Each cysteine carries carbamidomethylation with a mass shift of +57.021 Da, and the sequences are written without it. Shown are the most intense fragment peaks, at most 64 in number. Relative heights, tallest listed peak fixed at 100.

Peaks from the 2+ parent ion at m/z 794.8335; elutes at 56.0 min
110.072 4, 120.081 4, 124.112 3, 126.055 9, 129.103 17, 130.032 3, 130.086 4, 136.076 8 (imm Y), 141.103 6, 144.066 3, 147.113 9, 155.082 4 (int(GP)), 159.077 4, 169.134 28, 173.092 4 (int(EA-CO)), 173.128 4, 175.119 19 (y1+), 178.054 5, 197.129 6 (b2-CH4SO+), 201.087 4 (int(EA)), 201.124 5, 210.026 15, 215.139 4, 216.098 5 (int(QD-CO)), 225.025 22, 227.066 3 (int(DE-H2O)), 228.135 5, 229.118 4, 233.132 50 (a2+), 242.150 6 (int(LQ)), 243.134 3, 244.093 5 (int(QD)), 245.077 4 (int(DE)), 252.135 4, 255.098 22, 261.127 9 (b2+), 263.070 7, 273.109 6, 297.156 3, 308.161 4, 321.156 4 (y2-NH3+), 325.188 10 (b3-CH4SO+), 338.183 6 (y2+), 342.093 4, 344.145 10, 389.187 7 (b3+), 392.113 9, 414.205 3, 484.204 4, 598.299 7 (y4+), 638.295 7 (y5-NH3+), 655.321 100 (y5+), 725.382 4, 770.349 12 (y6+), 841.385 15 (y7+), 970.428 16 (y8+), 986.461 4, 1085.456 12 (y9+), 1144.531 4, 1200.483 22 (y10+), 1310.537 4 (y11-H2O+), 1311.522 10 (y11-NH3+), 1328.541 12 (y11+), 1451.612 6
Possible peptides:
#1 M[+15.9949]LQDDEADGPYYR (confident)
Modified residues: oxidation on M1
Monoisotopic mass: 1587.6511 Da
Mass error: +0.8 ppm
Share of listed intensity explained: 59%
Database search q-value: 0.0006
Neutral mass: 1587.652 Da
Specificity: one end was not made by the enzyme
Order not shown by the fragments: M1-L2, P10-Y11

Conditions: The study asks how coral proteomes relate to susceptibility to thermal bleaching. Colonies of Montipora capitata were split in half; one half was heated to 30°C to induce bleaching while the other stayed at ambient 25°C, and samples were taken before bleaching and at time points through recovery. Sample details: organism: Montipora capitata; material: coral tissue and skeletal matrix. Proteolysis: trypsin. The measurements used Q Exactive as the mass spectrometer and HCD for fragmentation.